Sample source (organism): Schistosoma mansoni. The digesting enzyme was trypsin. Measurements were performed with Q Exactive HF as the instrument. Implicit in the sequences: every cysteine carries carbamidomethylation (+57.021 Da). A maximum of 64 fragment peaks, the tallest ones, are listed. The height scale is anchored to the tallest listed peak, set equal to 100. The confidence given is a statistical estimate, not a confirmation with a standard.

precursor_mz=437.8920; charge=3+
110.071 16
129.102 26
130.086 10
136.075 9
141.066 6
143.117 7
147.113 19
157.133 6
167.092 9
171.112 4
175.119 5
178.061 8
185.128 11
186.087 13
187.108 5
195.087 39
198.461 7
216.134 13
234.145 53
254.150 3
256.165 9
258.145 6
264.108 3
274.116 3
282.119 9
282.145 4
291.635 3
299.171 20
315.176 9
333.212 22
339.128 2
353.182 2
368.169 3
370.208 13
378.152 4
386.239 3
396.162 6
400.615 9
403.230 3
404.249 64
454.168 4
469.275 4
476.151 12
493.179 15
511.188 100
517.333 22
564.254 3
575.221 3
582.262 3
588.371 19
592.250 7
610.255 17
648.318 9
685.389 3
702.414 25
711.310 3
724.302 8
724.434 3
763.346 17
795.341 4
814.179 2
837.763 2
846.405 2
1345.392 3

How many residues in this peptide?
Length: 13 residues.

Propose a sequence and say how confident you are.
GHSNDVNAIAVSK
Chance of being right: 99%

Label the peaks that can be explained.
Imm-H: 110.071
y1-H2O: 129.102
y1-NH3: 130.086
internal AV-CO: 143.117
y1: 147.113
internal AI-CO: 157.133
a2: 167.092
internal AV: 171.112
internal AI: 185.128
internal NA: 186.087
internal VS: 187.108
b2: 195.087
y2-H2O: 216.134
y2: 234.145
internal AIA: 256.165
internal AVS: 258.145
b3-H2O: 264.108
b3: 282.119
internal NAI: 299.171
y3: 333.212
a4: 368.169
internal NAIA: 370.208
b4-H2O: 378.152
y4-H2O: 386.239
b4: 396.162
y4: 404.249
internal HSND: 454.168
b5-H2O: 493.179
b5: 511.188
y5: 517.333
a6: 582.262
y6: 588.371
b6-H2O: 592.250
b6: 610.255
y7-NH3: 685.389
y7: 702.414
b7: 724.302
b8: 795.341

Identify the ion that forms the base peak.
m/z 511.188 is assigned as b5, that is, the first 5 residues (GHSND), charge 1+.

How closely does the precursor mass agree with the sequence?
With a calculated m/z of 437.8932, the error comes to -2.8 ppm.